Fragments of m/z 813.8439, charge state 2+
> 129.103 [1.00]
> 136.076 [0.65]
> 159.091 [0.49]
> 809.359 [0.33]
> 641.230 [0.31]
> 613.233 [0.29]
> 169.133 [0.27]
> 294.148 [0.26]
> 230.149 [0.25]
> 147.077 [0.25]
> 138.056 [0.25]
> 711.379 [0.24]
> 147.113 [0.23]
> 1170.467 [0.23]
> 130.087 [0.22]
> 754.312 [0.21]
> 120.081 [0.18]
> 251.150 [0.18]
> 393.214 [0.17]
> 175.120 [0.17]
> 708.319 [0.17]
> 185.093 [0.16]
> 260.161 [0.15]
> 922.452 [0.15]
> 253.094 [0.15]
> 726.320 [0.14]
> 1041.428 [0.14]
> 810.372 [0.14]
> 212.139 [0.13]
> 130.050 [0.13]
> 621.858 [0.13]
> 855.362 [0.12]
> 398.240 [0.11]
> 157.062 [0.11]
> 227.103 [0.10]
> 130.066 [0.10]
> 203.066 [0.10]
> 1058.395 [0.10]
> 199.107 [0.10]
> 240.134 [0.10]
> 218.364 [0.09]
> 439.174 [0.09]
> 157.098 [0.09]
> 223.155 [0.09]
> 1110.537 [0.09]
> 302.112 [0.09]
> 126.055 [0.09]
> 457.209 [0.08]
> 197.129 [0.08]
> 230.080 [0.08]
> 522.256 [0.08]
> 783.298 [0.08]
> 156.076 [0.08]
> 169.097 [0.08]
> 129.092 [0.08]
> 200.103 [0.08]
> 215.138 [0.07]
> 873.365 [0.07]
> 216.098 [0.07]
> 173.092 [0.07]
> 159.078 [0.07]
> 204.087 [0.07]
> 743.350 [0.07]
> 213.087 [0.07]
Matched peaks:
129.103 → y(1)-H2O
130.087 → y(1)-NH3
136.076 → immonium Y
147.113 → y(1)
159.091 → immonium W
203.066 → b(2)
230.149 → y(2)-CH4SO
294.148 → y(2)
393.214 → y(3)-CH4SO
439.174 → int(WDH)
457.209 → y(3)
522.256 → y(4)-CH4SO
613.233 → a(5)
641.230 → b(5)
708.319 → y(6)-CH4SO
726.320 → a(6)
754.312 → b(6)
855.362 → b(7)
873.365 → y(7)
922.452 → y(8)-CH4SO
1041.428 → b(9)
1170.467 → b(10)
Leading candidate: SDWDHLTGEEYM(ox)K, probability 99%
Modifications: oxidation on M12
Chemical formula: C70H99N17O26S
Monoisotopic mass: 1625.6668 Da
Error: +4.0 ppm
Share of listed intensity explained: 52%
Order taken from the database: S1-D2, W3-H5, G8-E9

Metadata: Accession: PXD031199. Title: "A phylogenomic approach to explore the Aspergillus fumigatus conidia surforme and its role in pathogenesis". The sample: material: conidial surface peptides (trypsin shaving); medium: potato dextrose agar. Protein digestion was performed with trypsin. Acquisition was done on Q Exactive HF.